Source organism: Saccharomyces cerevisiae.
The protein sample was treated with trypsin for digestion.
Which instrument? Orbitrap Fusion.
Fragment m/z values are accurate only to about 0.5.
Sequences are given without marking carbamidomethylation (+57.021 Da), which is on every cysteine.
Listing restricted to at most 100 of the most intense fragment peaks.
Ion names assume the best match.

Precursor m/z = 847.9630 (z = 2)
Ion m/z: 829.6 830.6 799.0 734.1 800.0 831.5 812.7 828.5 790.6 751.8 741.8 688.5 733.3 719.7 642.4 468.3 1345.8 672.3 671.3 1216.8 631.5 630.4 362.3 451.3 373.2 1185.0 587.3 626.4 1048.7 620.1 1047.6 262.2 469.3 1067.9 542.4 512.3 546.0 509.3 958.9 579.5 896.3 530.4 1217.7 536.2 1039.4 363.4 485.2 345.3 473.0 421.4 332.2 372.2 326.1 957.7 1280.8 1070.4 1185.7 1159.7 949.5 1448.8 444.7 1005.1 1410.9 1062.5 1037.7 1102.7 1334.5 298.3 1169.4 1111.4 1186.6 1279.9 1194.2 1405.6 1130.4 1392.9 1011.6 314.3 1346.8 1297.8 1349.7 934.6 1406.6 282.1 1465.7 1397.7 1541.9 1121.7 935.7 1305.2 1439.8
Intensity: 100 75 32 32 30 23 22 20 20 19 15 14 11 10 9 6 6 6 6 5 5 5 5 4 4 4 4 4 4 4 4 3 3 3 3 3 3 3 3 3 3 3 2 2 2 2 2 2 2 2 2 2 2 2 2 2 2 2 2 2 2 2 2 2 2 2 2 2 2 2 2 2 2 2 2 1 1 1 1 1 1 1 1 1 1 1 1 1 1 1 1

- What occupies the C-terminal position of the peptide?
  Arginine, R.

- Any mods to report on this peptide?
  The answer is no.

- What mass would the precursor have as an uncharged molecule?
  That works out to 1693.911 Da: (m/z − 1.00728) × 2.

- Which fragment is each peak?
  - y5, 630.4
- y7 +SI, 830.6
- y10 +SNQ, 1159.7
- y11 +G, 1216.8
- y12 +E, 1345.8
- y13++ +H, 741.8
- b5, 536.2
- y7-H2O, 812.7
- y13-H2O++, 733.3
- b3-H2O, 332.2
- b10-H2O, 1047.6
- b10-NH3, 1048.7
- a4, 451.3
- y7 iso1, 831.5
- y11 iso1, 1217.7
- y12 iso1, 1346.8

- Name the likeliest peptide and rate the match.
  VLHEGSNQSITLIQR
Match confidence: near certain
Alternative assignments: none